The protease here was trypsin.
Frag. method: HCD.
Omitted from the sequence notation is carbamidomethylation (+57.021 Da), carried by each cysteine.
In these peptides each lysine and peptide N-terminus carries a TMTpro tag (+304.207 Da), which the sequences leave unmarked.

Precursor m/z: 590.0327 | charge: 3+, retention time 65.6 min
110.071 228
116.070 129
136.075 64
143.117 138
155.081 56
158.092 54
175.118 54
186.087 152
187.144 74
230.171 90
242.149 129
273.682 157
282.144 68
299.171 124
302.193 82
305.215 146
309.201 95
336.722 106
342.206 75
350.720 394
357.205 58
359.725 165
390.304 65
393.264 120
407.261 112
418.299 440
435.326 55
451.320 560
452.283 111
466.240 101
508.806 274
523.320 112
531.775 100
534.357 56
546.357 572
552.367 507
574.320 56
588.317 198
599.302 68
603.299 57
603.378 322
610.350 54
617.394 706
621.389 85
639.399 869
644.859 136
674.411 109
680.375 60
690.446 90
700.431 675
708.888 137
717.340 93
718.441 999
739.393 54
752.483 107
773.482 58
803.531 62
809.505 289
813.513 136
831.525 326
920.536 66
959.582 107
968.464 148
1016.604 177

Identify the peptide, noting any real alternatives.
LQATLQGLSTK (99%)

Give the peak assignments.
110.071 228 n/a
116.070 129 n/a
136.075 64 n/a
143.117 138 n/a
155.081 56 n/a
158.092 54 int. QG-CO
175.118 54 n/a
186.087 152 int. QG
187.144 74 n/a
230.171 90 n/a
242.149 129 int. LQ
273.682 157 n/a
282.144 68 n/a
299.171 124 int. LQG
302.193 82 n/a
305.215 146 cleaved tag
309.201 95 n/a
336.722 106 n/a
342.206 75 n/a
350.720 394 n/a
357.205 58 n/a
359.725 165 n/a
390.304 65 a1
393.264 120 n/a
407.261 112 n/a
418.299 440 b1
435.326 55 n/a
451.320 560 y1
452.283 111 n/a
466.240 101 n/a
508.806 274 n/a
523.320 112 n/a
531.775 100 n/a
534.357 56 y2-H2O
546.357 572 b2
552.367 507 y2
574.320 56 n/a
588.317 198 n/a
599.302 68 n/a
603.299 57 n/a
603.378 322 n/a
610.350 54 n/a
617.394 706 b3
621.389 85 y3-H2O
639.399 869 y3
644.859 136 n/a
674.411 109 n/a
680.375 60 n/a
690.446 90 a4
700.431 675 b4-H2O
708.888 137 n/a
717.340 93 n/a
718.441 999 b4
739.393 54 n/a
752.483 107 y4
773.482 58 n/a
803.531 62 a5
809.505 289 y5
813.513 136 b5-H2O
831.525 326 b5
920.536 66 y6-NH3
959.582 107 b6
968.464 148 n/a
1016.604 177 b7